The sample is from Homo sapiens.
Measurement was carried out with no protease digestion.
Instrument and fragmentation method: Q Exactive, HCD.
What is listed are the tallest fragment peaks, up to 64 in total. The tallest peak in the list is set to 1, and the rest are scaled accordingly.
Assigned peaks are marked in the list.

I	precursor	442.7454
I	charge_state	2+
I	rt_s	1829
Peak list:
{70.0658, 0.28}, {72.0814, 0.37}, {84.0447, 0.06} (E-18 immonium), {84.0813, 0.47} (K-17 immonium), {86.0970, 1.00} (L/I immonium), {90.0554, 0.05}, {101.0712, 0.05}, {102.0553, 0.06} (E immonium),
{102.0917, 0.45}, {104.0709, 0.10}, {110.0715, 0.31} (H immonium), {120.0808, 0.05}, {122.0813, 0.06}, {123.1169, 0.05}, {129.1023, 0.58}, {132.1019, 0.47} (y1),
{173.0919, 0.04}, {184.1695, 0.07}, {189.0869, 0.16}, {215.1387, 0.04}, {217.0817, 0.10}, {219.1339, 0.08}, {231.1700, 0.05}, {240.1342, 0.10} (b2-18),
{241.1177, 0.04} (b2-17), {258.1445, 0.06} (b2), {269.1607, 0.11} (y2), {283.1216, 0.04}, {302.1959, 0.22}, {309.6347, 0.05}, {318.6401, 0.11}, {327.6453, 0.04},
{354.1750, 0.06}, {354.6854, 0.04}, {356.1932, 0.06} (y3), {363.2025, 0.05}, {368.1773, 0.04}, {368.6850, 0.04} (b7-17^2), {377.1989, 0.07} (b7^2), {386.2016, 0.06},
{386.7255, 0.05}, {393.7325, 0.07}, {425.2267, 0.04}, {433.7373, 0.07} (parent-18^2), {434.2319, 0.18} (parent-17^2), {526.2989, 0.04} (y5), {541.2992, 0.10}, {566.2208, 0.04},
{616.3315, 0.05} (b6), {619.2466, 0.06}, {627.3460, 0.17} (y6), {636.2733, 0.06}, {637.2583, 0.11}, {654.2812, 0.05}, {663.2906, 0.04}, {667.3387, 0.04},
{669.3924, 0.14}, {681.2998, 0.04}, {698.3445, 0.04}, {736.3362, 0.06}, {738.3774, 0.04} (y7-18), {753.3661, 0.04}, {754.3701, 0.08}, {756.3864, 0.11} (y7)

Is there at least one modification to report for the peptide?
None.

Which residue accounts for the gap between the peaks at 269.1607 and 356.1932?
It works out to 87.0325, which fits serine (S) (residue mass 87.0320).

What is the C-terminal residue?
L/I (leucine or isoleucine).

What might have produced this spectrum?
KETGLSHL
Chance of being right: 99%
Not ruled out: n/a

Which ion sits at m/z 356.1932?
The ion y3 gives the peak at m/z 356.1932; it corresponds to the last 3 residues (SHL), charge 1+.

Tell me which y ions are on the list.
y1, y2, y3, y5, y6 and y7.